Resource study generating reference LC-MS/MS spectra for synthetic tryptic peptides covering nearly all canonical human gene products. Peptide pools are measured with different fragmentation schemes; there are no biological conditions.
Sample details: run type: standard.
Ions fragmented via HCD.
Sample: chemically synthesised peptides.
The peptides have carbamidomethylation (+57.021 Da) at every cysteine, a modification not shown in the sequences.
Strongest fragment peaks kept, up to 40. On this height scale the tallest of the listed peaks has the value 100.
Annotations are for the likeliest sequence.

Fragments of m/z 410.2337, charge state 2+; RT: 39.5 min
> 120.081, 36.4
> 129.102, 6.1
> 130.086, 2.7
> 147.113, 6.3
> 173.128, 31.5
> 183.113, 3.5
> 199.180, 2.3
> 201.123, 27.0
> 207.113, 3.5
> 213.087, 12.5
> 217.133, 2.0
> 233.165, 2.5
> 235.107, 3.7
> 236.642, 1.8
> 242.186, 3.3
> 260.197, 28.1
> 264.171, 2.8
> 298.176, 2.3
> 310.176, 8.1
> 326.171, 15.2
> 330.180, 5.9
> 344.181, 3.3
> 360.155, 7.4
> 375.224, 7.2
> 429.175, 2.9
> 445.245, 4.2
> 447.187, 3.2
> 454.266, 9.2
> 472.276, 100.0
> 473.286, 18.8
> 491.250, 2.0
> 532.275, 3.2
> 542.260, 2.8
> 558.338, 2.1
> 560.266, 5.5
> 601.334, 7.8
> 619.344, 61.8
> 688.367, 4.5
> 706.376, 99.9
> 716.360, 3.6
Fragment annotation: 147.113: y1, 260.197: y2, 375.224: y3, 472.276: y4, 236.642: y4++, 619.344: y5, 310.176: y5++, 706.376: y6, 201.123: b2, 445.245: b4, 560.266: b5, 129.102: y1-H2O, 130.086: y1-NH3, 242.186: y2-H2O, 454.266: y4-H2O, 601.334: y5-H2O, 688.367: y6-H2O, 183.113: b2-H2O, 330.180: b3-H2O, 542.260: b5-H2O, 173.128: a2, 532.275: a5, 207.113: internal-SF-CO, 213.087: internal-PD, 235.107: internal-SF, 326.171: internal-PDL, 360.155: internal-FPD, 447.187: internal-SFPD, 120.081: imm(F)
Possible identities:
1) ISFPDLK, 99%
Elemental formula: C39H62N8O11
Theoretical neutral mass: 818.4538 Da
Share of listed intensity explained: 92%
Bonds covered: 6 of 6
Residues whose order the peaks leave open: none